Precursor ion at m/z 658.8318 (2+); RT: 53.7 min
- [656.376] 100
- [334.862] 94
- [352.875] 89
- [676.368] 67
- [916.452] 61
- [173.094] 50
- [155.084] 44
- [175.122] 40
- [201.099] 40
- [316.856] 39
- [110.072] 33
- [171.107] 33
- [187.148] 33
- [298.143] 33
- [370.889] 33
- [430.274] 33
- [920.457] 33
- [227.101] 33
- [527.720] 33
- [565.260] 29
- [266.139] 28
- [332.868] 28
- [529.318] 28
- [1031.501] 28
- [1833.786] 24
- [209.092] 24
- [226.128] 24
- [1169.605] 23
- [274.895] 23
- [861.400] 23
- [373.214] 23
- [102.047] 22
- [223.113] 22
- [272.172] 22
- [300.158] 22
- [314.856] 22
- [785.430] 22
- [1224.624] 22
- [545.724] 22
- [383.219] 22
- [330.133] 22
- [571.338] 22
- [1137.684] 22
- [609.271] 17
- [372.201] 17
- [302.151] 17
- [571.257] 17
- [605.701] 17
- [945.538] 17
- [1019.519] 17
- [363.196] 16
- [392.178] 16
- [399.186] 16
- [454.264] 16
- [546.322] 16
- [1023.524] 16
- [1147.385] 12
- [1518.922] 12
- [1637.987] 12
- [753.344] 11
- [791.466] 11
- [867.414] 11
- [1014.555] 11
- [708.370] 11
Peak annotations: y1 +R = 175.12 | y4 +ALA = 430.27 | y6 +PE = 656.38 | y7 +E = 785.43 | y8 +M = 916.45 | y9 +D = 1031.50 | b2 +AT = 173.09 | b2-H2O = 155.08 | int PEA = 298.14
Call: ATIDMEPEALAR [99%]
PTMs: none
Chemical formula: C55H93N15O20S
Calculated monoisotopic mass: 1315.6442 Da
Precursor error: +3.7 ppm
Order taken from the database: A1-T2, P7-E8, A9-A11

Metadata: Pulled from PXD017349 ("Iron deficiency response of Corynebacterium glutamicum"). In terms of species, the sample is from Corynebacterium glutamicum ATCC 13032. Cells disrupted by bead beating; soluble proteins digested in solution with trypsin; ultrafiltered through a 10 kDa filter; nanoLC-MS/MS shotgun (DDA) and SWATH-MS on a TripleTOF 6600. Conditions of this sample: strain: ATCC 13032; genotype: wild type; material: cells; medium: glucose minimal medium; time: late exponential phase; treatment: regular iron; dose: 36 µM iron. The proteins had been digested by trypsin. The data come from TripleTOF 6600.